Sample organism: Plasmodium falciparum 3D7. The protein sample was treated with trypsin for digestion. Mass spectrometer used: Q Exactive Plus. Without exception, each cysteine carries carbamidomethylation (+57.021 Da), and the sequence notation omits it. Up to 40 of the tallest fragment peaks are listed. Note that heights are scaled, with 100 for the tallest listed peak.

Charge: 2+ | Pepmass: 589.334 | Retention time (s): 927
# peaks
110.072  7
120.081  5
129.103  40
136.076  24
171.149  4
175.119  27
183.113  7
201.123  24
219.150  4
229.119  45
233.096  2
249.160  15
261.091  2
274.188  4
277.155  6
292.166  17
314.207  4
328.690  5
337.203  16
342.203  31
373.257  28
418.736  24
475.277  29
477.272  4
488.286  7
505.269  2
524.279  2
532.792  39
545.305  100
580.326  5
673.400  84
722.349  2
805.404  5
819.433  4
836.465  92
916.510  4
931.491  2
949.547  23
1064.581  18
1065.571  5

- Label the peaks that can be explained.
  y1 +R 175.119, y2 +V 274.188, y3 +V 373.257, y4 +D 488.286, y5 +G 545.305, y6 +K 673.400, y6++ 337.203, y7 +Y 836.465, y7++ 418.736, y8 +I 949.547, y8++ 475.277, y9 +D 1064.581, y9++ 532.792, b2 +ID 229.119, b3 +I 342.203, b4 +Y 505.269, b7 +KGD 805.404, y6-NH3++ 328.690, y7-NH3 819.433, y9-NH3++ 524.279, a2 201.123, a3 314.207, a4 477.272, prec-H2O++ 580.326, internal IY-CO 249.160, internal IY 277.155, internal YK 292.166, imm(Y) 136.076

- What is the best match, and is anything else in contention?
  IDIYKGDVVR 0.99

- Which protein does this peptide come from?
  Osmiophilic body protein G377 (PF3D7_1250100, Q8I4T3), residues 1200 to 1209.

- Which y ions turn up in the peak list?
  y1, y2, y3, y4, y5, y6, y7, y8 and y9.

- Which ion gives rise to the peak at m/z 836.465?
  Ion: y7. m/z: 836.465. Corresponds to the last 7 residues (YKGDVVR), charge 1+.